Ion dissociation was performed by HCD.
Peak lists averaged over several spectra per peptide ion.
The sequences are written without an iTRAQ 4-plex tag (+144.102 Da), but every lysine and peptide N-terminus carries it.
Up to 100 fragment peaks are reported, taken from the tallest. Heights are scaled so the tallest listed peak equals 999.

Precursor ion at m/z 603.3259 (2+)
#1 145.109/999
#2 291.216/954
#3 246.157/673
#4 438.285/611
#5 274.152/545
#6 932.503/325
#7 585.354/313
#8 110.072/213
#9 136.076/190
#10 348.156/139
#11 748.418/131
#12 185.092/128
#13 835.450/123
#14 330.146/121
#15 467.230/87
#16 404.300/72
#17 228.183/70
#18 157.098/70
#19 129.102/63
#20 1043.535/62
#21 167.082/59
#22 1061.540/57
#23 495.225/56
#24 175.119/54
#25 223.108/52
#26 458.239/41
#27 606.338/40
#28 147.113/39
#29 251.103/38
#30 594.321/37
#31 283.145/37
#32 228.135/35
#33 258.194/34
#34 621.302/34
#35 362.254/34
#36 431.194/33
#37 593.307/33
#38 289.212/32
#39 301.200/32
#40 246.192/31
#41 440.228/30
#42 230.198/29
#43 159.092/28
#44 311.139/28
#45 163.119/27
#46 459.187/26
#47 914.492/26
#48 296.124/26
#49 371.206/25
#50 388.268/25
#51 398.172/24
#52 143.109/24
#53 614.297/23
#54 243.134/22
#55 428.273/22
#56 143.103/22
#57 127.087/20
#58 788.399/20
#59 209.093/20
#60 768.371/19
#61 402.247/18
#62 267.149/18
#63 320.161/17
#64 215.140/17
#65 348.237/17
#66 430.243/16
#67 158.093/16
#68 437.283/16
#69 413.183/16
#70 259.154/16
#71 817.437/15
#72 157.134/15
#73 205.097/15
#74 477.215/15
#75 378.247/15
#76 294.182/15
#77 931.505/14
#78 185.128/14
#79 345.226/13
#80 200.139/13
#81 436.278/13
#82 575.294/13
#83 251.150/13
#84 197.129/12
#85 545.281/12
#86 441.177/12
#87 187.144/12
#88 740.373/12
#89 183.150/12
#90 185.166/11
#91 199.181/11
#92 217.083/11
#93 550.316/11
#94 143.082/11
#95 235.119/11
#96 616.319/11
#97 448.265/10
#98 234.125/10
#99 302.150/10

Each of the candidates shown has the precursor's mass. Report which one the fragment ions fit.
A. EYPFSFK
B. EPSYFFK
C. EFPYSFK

Answer B: EPSYFFK.

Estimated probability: 99%
Peak identities:
145.109	tag ion
291.216	y1
246.157	a1
438.285	y2
274.152	b1
932.503	y6
585.354	y3
136.076	imm. Y
348.156	int(PSY)
748.418	y4
185.092	int(PS)
835.450	y5
330.146	int(PSY-H2O)
157.098	int(PS-CO)
167.082	int(PS-H2O)
495.225	int(PSYF)
223.108	int(SY-CO)
458.239	b3
251.103	int(SY)
594.321	prec-H2O++
283.145	int(YF-CO)
621.302	b4
593.307	a4
440.228	b3-H2O
311.139	int(YF)
914.492	y6-H2O
371.206	b2
398.172	int(SYF)
768.371	b5
430.243	a3
817.437	y5-H2O
740.373	a5